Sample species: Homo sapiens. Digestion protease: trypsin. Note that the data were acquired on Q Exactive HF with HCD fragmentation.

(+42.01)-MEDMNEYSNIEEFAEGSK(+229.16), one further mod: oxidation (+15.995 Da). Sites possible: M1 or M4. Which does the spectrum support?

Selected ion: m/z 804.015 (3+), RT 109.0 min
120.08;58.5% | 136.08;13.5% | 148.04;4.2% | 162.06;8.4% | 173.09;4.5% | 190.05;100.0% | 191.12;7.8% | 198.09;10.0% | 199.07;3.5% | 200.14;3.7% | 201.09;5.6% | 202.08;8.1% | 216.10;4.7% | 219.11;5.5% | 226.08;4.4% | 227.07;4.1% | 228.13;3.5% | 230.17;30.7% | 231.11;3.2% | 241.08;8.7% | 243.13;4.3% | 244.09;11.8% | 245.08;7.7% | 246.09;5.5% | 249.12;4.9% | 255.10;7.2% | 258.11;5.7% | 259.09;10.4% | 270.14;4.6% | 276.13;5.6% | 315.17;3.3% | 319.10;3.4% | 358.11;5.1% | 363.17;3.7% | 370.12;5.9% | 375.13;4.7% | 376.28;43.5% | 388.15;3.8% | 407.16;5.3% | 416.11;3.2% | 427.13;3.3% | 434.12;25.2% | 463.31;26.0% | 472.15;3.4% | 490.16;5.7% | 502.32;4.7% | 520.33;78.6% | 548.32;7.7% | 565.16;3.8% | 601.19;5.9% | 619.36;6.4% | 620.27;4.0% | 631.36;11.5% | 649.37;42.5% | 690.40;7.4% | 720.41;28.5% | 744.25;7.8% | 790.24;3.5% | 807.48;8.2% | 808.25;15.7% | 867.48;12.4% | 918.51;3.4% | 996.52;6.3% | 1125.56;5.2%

The signal assigned to b1+ at 190.05, b2+ at 319.10 and b3+ at 434.12 is compatible with M1 and not with M4. Localized to M1: (+42.01)-M(+15.99)EDMNEYSNIEEFAEGSK(+229.16).

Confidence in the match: near certain
Peak identities: F immonium = 120.08 | Y immonium = 136.08 | a1+ = 162.06 | int(AE-CO) = 173.09 | b1+ = 190.05 | int(FA-CO) = 191.12 | int(NI-CO) = 200.14 | int(AE) = 201.09 | int(SN) = 202.08 | int(NE-CO) = 216.10 | int(FA) = 219.11 | int(NE-H2O) = 226.08 | int(ED-H2O) = 227.07 | int(NI) = 228.13 | cleaved tag = 230.17 | int(EE-H2O) = 241.08 | int(IE) = 243.13 | int(NE) = 244.09 | int(ED) = 245.08 | int(MN) = 246.09 | b2-CH4SO+ = 255.10 | int(AEG) = 258.11 | int(EE) = 259.09 | int(SNI) = 315.17 | b2+ = 319.10 | b3-CH4SO+ = 370.12 | int(MNE) = 375.13 | y1+ = 376.28 | int(NEY) = 407.16 | b3-H2O+ = 416.11 | b3+ = 434.12 | y2+ = 463.31 | int(EDMN) = 490.16 | y3-H2O+ = 502.32 | y3+ = 520.33 | b4+ = 565.16 | y4-H2O+ = 631.36 | y4+ = 649.37 | y5+ = 720.41 | b6-CH4SO+ = 744.25 | b6-H2O+ = 790.24 | b6+ = 808.25 | y6+ = 867.48 | y7+ = 996.52 | y8+ = 1125.56